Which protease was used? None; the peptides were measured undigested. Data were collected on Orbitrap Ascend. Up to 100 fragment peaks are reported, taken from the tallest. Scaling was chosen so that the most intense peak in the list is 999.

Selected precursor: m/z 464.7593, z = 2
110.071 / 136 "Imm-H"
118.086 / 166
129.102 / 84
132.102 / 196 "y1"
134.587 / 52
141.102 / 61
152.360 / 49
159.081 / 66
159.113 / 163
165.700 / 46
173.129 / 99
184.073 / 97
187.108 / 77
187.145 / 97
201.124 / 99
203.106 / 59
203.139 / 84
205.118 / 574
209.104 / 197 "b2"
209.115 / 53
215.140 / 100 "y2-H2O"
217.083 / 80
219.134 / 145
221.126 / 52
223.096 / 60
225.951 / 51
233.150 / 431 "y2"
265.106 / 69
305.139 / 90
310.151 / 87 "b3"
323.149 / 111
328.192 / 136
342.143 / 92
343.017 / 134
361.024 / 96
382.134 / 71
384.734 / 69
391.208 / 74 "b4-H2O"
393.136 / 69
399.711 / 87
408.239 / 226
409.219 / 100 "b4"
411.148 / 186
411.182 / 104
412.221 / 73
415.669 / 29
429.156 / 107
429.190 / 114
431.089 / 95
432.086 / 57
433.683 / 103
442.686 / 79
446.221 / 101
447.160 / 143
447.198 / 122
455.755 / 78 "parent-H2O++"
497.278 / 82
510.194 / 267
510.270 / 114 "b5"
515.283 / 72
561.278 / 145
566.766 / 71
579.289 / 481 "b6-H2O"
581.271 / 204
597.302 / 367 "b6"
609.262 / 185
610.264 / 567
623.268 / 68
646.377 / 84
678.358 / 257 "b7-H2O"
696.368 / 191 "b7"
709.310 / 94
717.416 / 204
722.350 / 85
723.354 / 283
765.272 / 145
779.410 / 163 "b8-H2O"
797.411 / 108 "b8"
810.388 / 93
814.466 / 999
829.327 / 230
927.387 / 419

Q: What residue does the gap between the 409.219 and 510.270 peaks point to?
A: Gap 101.051: threonine (T), residue mass 101.048.

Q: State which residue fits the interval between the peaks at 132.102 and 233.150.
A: The gap equals 101.048 and corresponds to threonine (T), which has a residue mass of 101.048.

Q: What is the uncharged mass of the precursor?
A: (m/z − 1.00728) × 2 = 927.504 Da.

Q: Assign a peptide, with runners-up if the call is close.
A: HATVTSVTL [99%]
Probably co-isolated: DEHAGVISV, 2+, precursor 463.73. Ions: 118.086 = y1; 205.118 = y2; 382.134 = b3; 510.194 = b5; 609.262 = b6; 722.350 = b7